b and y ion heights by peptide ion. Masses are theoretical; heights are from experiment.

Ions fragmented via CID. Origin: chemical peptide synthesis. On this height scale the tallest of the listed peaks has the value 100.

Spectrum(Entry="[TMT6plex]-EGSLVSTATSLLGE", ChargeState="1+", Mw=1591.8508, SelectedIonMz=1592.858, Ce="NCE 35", peaks=[
    (503.266, 11, "b3"),
    (616.350, 27, "b4"),
    (715.419, 46, "b5"),
    (802.451, 23, "b6"),
    (903.498, 20, "b7"),
    (974.536, 33, "b8"),
    (1075.583, 38, "b9"),
    (1090.599, 1, "y11"),
    (1162.615, 35, "b10"),
    (1275.699, 46, "b11"),
    (1388.783, 100, "b12"),
    (1445.805, 31, "b13")
])

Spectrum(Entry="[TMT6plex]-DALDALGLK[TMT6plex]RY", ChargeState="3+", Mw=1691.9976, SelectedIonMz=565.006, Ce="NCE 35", peaks=[
    (345.197, 3, "b1"),
    (416.234, 2, "b2"),
    (433.276, 1, "y5²⁺"),
    (489.819, 1, "y6²⁺"),
    (525.337, 100, "y7²⁺"),
    (529.318, 2, "b3"),
    (639.393, 1, "y9²⁺"),
    (644.345, 40, "b4"),
    (674.911, 9, "y10²⁺"),
    (678.419, 6, "b9²⁺"),
    (715.382, 6, "b5"),
    (828.466, 1, "b6"),
    (885.488, 1, "b7")
])

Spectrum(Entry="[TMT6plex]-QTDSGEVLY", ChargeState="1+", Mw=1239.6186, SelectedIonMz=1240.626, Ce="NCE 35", peaks=[
    (358.229, 2, "b1"),
    (459.276, 3, "b2"),
    (574.303, 34, "b3"),
    (661.335, 6, "b4"),
    (718.357, 8, "b5"),
    (847.399, 67, "b6"),
    (946.468, 90, "b7"),
    (1059.552, 100, "b8")
])

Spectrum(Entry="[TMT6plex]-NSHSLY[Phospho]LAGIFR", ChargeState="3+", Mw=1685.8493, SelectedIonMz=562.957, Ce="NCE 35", peaks=[
    (175.119, 5, "y1"),
    (284.656, 18, "b3²⁺"),
    (322.187, 17, "y2"),
    (328.172, 41, "b4²⁺"),
    (344.213, 6, "b1"),
    (384.714, 18, "b5²⁺"),
    (431.245, 14, "b2"),
    (435.271, 9, "y3"),
    (460.225, 1, "y7²⁺"),
    (492.293, 58, "y4"),
    (506.229, 100, "b6²⁺"),
    (516.768, 25, "y8²⁺"),
    (563.330, 2, "y5"),
    (568.304, 10, "b3"),
    (598.289, 18, "b8²⁺"),
    (626.800, 20, "b9²⁺"),
    (628.813, 7, "y10²⁺"),
    (655.336, 12, "b4"),
    (672.329, 3, "y11²⁺"),
    (676.414, 38, "y6"),
    (683.342, 5, "b10²⁺"),
    (756.876, 5, "b11²⁺"),
    (768.420, 3, "b5"),
    (919.444, 43, "y7"),
    (1011.450, 1, "b6"),
    (1032.528, 8, "y8"),
    (1119.560, 6, "y9")
])

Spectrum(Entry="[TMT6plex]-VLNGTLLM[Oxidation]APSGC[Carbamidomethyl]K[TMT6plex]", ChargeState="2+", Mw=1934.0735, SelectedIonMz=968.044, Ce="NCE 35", peaks=[
    (329.239, 9, "b1"),
    (376.276, 9, "y1"),
    (442.323, 9, "b2"),
    (556.366, 18, "b3"),
    (613.387, 9, "b4"),
    (714.435, 27, "b5"),
    (777.413, 100, "y5"),
    (827.519, 36, "b6"),
    (848.450, 55, "y6"),
    (940.603, 55, "b7"),
    (995.485, 18, "y7"),
    (1087.638, 27, "b8"),
    (1108.569, 27, "y8"),
    (1158.675, 36, "b9"),
    (1221.653, 9, "y9"),
    (1379.722, 9, "y11"),
    (1493.765, 9, "y12")
])